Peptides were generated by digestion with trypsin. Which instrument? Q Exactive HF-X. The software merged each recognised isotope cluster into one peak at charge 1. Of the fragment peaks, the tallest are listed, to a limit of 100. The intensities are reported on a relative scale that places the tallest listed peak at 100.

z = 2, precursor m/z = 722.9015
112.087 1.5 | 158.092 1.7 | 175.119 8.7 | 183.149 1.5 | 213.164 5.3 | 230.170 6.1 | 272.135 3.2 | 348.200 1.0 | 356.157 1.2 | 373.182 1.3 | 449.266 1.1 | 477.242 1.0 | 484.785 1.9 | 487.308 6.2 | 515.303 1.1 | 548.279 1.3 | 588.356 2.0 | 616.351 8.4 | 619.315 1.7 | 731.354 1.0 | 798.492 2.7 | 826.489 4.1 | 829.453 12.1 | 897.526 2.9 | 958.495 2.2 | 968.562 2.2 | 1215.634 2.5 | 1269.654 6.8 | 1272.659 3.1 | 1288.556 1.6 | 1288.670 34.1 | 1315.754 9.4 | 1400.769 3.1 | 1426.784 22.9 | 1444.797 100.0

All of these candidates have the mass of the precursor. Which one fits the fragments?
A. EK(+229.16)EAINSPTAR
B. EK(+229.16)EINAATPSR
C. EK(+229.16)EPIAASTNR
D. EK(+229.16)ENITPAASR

Answer C: EK(+229.16)EPIAASTNR. b and y ions matched in the spectrum: 6 for A, 6 for B, 14 for C and 6 for D.

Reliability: 0.99
Peak assignments: 112.087 imm. R-NH3; 158.092 y1-NH3; 175.119 y1; 230.170 cleaved tag; 272.135 y2-NH3; 373.182 y3-NH3; 449.266 b6(2+); 477.242 y4; 484.785 b7(2+); 487.308 b2; 548.279 y5; 588.356 a3; 616.351 b3; 619.315 y6; 798.492 a5; 826.489 b5; 829.453 y8; 897.526 b6; 958.495 y9; 968.562 b7; 1315.754 y10; 1444.797 precursor